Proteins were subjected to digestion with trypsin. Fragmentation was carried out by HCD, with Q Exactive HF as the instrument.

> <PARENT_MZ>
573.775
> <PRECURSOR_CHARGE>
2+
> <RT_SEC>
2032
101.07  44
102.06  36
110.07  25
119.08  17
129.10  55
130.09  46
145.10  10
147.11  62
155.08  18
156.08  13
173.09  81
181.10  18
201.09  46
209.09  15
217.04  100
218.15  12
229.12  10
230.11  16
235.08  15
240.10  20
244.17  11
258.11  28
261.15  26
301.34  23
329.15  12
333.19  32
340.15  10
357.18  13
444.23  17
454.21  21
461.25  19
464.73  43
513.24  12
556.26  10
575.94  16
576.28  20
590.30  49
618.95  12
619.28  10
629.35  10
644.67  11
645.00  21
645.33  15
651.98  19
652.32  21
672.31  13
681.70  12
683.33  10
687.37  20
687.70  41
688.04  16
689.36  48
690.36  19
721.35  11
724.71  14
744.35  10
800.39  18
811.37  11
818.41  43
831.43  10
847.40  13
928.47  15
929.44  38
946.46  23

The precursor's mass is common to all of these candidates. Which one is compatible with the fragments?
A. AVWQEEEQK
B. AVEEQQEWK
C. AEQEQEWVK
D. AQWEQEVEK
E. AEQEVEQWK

E. Matching the b and y ions to the spectrum gives 1 for A, 4 for B, 6 for C, 1 for D and 9 for E.

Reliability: very strong, 99%
Assigned peaks: 173.09 (a2), 147.11 (y1), 129.10 (y1-H2O), 590.30 (y4), 689.36 (y5), 130.09 (y1-NH3), 201.09 (b2), 101.07 (immonium Q), 818.41 (y6), 464.73 (y7-H2O^2+), 929.44 (y7-NH3), 102.06 (immonium E), 333.19 (y2), 946.46 (y7), 461.25 (y3), 800.39 (y6-H2O), 444.23 (y3-NH3), 357.18 (internal QEV), 329.15 (b3)